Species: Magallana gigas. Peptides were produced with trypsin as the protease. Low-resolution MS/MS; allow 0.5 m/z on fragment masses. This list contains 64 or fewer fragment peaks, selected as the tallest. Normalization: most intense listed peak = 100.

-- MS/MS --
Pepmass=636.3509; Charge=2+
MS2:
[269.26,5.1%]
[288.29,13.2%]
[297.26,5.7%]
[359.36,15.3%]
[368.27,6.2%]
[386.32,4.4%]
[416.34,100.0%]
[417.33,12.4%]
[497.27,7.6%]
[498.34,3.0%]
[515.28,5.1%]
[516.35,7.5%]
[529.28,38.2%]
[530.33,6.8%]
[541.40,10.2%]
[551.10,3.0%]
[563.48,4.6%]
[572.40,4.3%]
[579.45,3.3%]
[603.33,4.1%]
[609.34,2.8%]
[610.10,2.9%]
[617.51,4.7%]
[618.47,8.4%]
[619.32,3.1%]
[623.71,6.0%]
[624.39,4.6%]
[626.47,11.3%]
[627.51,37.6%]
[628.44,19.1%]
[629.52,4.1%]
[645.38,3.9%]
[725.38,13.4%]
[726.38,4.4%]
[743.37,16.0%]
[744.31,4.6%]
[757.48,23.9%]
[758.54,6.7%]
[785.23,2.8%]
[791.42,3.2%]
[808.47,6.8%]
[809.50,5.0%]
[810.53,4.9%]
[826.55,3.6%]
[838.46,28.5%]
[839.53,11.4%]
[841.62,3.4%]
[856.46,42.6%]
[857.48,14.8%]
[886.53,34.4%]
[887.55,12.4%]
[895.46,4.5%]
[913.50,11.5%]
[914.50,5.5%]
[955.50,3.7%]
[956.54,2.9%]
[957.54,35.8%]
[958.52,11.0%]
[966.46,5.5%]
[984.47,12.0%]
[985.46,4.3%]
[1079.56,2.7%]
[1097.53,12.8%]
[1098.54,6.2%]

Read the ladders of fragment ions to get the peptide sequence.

Precursor record: m/z 636.3509 | charge 2+ | neutral mass 1270.687 Da.

y-ion series, C-terminus onward, starting at 19.018 (water plus a proton):
y2 288.29: +269.27 = maybe L/I + R; order not shown
y3 359.36: +71.07 = A
y4 416.34: +56.98 = G
y5 529.28: +112.94 = L/I
y6 628.44: +99.16 = V
y7 757.48: +129.04 = E
y8 886.53: +129.05 = E
y9 957.54: +71.01 = A
Taking the last y ion from MH+ leaves 314.15 = maybe K/Q + W; order not shown

Start at 1.007 (a proton) and follow the b series from the N-terminus:
b? 386.32: +385.31 = a gap, left open
b? 515.28: +128.96 = E
b? 743.37: +228.09 = maybe D + L/I, or E + V, or M + P, or N + N; order not shown
b? 856.46: +113.09 = L/I
b? 913.50: +57.04 = G
b? 984.47: +70.97 = A
b? 1097.53: +113.06 = L/I
Remainder from the last b ion to MH+ minus water: 156.15 = R

Partial sequence: <gap 314.15>AEEVLGALR. L stands for leucine or isoleucine, which have the same mass.

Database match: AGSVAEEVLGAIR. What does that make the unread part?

- AGSV: calculated 314.159, observed 314.15
Peptide mass: 1270.688 Da (calculated).

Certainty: confident, 99%
Matched peaks:
- y(2) +IR, 288.29
- y(3) +A, 359.36
- y(4) +G, 416.34
- y(5) +L, 529.28
- y(6) +V, 628.44
- y(7) +E, 757.48
- y(8) +E, 886.53
- y(9) +A, 957.54
- y(11) 2+ +SV, 572.40
- b(5), 386.32
- b(6) +E, 515.28
- b(8) +EV, 743.37
- b(9) +L, 856.46
- b(10) +G, 913.50
- b(11) +A, 984.47
- b(12) +I, 1097.53
- b(4)-H2O, 297.26
- b(5)-H2O, 368.27
- b(6)-H2O, 497.27
- b(8)-H2O, 725.38
- b(9)-H2O, 838.46
- b(10)-H2O, 895.46
- b(11)-H2O, 966.46
- b(12)-H2O, 1079.56
- parent-H2O 2+, 627.51
- y(4) M+1, 417.33
- b(6)-H2O M+1, 498.34
- y(5) M+1, 530.33
- y(6) M+1, 629.52
- b(8)-H2O M+1, 726.38
- b(8) M+1, 744.31
- y(7) M+1, 758.54
- b(9)-H2O M+1, 839.53
- b(9) M+1, 857.48
- y(8) M+1, 887.55
- b(10) M+1, 914.50
- y(9) M+1, 958.52
- b(11) M+1, 985.46
- b(12) M+1, 1098.54